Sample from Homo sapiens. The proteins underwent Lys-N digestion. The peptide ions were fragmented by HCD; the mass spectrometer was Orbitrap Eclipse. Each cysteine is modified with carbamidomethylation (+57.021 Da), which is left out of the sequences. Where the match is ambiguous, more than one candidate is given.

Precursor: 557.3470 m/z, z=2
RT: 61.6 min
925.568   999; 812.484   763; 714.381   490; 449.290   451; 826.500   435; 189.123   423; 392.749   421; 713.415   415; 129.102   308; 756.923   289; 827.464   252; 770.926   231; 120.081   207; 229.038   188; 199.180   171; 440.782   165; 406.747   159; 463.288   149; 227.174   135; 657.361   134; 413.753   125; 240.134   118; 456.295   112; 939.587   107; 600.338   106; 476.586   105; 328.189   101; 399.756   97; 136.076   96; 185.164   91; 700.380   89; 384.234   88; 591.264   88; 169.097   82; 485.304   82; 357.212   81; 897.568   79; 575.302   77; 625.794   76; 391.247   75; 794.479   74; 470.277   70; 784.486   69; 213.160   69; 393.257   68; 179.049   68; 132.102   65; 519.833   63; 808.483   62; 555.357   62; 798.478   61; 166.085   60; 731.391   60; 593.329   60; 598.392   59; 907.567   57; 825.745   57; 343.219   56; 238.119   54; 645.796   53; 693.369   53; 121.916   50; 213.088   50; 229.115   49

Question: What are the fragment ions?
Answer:
* 189.12 = y2
* 485.30 = b4
* 600.34 = b5
* 713.42 = b6
* 357.21 = b6++
* 812.48 = b7
* 406.75 = b7++
* 925.57 = b8
* 463.29 = b8++
* 519.83 = b9++
* 240.13 = b2-H2O
* 794.48 = b7-H2O
* 907.57 = b8-H2O
* 784.49 = a7
* 897.57 = a8
* 328.19 = internal-VDL

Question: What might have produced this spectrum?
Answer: {"KEKVDLVLLG": 0.99}

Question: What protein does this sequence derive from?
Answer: Electron transfer flavoprotein subunit beta (ETFB, P38117), residues 114 to 123.

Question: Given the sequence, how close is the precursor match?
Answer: The error is -1.0 ppm relative to the theoretical m/z of 557.3475.

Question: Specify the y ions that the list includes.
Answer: y2.